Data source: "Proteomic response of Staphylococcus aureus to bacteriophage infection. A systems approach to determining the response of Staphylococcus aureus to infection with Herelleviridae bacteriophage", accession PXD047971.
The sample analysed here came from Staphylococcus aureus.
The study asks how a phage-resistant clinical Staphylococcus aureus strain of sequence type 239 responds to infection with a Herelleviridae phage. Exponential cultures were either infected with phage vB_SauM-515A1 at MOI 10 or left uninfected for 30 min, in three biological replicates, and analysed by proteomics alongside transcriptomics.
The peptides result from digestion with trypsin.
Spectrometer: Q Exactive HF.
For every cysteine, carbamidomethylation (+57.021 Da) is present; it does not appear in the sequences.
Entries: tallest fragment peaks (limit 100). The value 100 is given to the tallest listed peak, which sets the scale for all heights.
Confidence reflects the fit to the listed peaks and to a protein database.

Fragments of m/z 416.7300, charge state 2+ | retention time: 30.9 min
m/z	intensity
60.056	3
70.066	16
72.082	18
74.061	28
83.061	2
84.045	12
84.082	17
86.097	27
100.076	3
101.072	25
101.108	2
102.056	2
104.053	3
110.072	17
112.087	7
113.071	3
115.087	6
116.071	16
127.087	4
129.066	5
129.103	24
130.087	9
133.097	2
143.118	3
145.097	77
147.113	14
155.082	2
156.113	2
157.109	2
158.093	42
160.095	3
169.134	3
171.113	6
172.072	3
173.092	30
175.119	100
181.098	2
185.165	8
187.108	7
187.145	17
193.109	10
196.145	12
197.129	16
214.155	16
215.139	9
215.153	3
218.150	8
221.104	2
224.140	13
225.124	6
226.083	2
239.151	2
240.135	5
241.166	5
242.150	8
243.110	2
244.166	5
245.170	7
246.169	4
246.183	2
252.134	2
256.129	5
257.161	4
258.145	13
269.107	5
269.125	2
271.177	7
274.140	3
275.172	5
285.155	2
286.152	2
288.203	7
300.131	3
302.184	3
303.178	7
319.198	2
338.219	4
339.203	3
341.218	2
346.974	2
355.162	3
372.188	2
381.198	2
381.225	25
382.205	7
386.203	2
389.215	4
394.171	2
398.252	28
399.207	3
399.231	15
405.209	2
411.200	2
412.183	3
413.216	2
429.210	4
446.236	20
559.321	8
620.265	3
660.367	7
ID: TATLGNQK
Confidence: 0.99
Modifications: none; Formula: C34H61N11O13; Share of listed intensity explained: 37%; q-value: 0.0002; Neutral mass: 831.445 Da; Residues the ladder does not order: T1-A2
Ion assignments: 74.061 (a1) | 84.045 (Imm-Q-NH3) | 84.082 (Imm-K-NH3) | 86.097 (Imm-L/I) | 101.072 (Imm-Q) | 101.108 (Imm-K) | 129.103 (y1-H2O) | 130.087 (y1-NH3) | 145.097 (a2) | 147.113 (y1) | 155.082 (b2-H2O) | 173.092 (b2) | 256.129 (b3-H2O) | 257.161 (y2-H2O) | 258.145 (y2-NH3) | 274.140 (b3) | 275.172 (y2) | 285.155 (internal LGN) | 300.131 (internal GNQ) | 372.188 (y3-NH3) | 386.203 (internal TLGN) | 389.215 (y3) | 413.216 (internal LGNQ) | 429.210 (y4-NH3) | 446.236 (y4) | 559.321 (y5) | 660.367 (y6)